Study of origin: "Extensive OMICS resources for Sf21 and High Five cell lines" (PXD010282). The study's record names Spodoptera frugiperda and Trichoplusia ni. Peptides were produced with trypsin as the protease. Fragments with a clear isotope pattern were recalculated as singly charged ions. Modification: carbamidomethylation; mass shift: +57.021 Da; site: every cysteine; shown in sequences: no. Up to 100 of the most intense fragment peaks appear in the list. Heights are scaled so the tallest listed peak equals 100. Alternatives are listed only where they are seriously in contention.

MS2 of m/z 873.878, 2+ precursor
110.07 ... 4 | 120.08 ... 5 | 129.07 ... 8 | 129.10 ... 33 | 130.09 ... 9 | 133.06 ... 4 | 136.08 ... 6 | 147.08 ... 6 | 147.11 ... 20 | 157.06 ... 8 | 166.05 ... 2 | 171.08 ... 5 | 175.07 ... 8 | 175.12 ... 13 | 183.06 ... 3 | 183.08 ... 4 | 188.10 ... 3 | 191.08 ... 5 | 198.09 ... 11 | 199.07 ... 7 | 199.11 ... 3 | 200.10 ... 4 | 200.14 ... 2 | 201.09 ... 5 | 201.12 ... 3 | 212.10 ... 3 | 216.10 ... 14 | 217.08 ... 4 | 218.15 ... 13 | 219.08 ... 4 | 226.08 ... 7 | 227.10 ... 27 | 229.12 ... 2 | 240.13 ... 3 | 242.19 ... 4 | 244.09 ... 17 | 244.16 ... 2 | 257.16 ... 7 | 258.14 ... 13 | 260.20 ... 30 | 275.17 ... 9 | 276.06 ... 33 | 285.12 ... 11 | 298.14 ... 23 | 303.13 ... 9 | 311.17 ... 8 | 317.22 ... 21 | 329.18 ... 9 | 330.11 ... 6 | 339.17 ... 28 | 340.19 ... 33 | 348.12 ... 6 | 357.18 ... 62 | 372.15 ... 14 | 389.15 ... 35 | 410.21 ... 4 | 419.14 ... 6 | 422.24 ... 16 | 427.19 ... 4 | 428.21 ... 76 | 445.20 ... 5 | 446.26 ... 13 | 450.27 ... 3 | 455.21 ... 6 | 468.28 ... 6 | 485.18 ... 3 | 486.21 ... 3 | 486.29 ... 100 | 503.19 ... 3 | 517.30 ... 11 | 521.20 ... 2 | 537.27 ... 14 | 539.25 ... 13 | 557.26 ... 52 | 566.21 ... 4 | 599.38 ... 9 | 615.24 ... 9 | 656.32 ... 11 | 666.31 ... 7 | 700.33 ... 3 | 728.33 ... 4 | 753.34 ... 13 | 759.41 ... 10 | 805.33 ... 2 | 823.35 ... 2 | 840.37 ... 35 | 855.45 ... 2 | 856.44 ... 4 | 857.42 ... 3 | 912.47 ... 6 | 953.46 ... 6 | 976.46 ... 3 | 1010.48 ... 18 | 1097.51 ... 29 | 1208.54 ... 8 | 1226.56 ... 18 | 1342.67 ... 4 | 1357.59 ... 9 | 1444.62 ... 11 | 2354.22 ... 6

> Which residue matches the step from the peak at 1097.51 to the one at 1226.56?
With a residue mass of 129.04, glutamate (E) matches the gap of 129.05.

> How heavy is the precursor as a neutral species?
The calculation (m/z − 1.00728) × 2 returns 1745.741 Da.

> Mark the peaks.
147.11 = y(1) +K, 275.17 = y(2) +Q, 422.24 = y(3) +F, 537.27 = y(4) +D, 666.31 = y(5) +E, 753.34 = y(6) +S, 840.37 = y(7) +S, 953.46 = y(8) +I, 1010.48 = y(9) +G, 1097.51 = y(10) +S, 1226.56 = y(11) +E, 1357.59 = y(12) +M, 1444.62 = y(13) +S, 175.07 = b(2) +SS, 303.13 = b(3) +Q, 521.20 = b(5) +SM, 129.10 = y(1)-H2O, 130.09 = y(1)-NH3, 257.16 = y(2)-H2O, 258.14 = y(2)-NH3, 823.35 = y(7)-NH3, 1208.54 = y(11)-H2O, 157.06 = b(2)-H2O, 285.12 = b(3)-H2O, 372.15 = b(4)-H2O, 503.19 = b(5)-H2O, 147.08 = a(2), 330.11 = internal SME-H2O, 348.12 = internal SME, 419.14 = internal SSED, 120.08 = immonium F

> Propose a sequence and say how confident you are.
{"SSQSMESGISSEDFQK": "99%"}

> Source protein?
Uncharacterized protein LOC118281779 isoform X1 (LOC118281779, A0A9R0E878, Spodoptera frugiperda), residues 2273 to 2288.

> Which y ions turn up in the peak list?
y1, y2, y3, y4, y5, y6, y7, y8, y9, y10, y11, y12 and y13.

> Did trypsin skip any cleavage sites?
There are none.